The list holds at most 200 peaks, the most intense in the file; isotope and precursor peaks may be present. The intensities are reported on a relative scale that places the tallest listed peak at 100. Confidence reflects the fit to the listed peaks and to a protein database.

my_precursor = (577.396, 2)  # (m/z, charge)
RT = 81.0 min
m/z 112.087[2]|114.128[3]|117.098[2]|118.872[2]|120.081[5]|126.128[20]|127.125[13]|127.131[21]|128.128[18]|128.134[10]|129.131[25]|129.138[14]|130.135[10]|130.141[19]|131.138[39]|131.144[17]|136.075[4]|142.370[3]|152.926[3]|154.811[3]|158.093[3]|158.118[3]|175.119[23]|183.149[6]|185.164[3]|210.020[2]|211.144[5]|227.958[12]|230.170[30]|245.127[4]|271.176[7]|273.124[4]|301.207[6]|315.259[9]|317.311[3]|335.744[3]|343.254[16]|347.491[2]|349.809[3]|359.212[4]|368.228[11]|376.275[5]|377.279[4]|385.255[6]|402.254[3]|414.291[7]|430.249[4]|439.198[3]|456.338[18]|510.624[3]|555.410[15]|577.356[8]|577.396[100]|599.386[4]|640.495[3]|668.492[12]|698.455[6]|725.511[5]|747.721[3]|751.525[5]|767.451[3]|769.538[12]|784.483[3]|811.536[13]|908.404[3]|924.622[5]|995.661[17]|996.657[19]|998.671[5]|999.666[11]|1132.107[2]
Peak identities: 175.119 (y1 +R); 385.255 (y3 +PL); 599.386 (y5 +LT); 698.455 (y6 +V); 811.536 (y7 +L); 343.254 (b1 +[TMT6plex]-I); 456.338 (b2 +L); 555.410 (b3 +V); 668.492 (b4 +L); 769.538 (b5 +T); 158.093 (y1-NH3); 271.176 (y2-NH3); 368.228 (y3-NH3); 751.525 (b5-H2O); 315.259 (a1); 640.495 (a4); 577.396 (p^2+); 183.149 (internal-PL-CO); 211.144 (internal-PL); 112.087 (imm(R-NH3)); 230.170 (cleaved tag); 126.128 (tag reporter); 127.125 (tag reporter); 127.131 (tag reporter); 128.128 (tag reporter); 128.134 (tag reporter); 129.131 (tag reporter); 129.138 (tag reporter); 130.135 (tag reporter); 130.141 (tag reporter); 131.138 (tag reporter); 131.144 (tag reporter)
Ranked matches:
1) [TMT6plex]-ILVLTPLR | 98%
PTMs: a TMT 6/10/11-plex tag on the N-terminus
Share of listed intensity explained: 74%
Backbone bonds with an ion: 6 of 7
Protein: Nuclear pore membrane glycoprotein 210 (Gp210, A1Z6H7)
Residues: 932-939
Protein's organism: Drosophila melanogaster
Measured neutral mass: 1152.777 Da
Residues the ladder does not order: P6-L7

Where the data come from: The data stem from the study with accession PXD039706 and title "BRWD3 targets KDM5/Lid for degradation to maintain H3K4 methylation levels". The sample analysed here came from Drosophila melanogaster. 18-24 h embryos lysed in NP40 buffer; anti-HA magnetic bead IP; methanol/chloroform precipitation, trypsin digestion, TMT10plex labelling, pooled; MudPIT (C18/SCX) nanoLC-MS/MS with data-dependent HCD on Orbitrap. Proteolysis: trypsin. How were the spectra acquired? On Orbitrap Fusion, using HCD.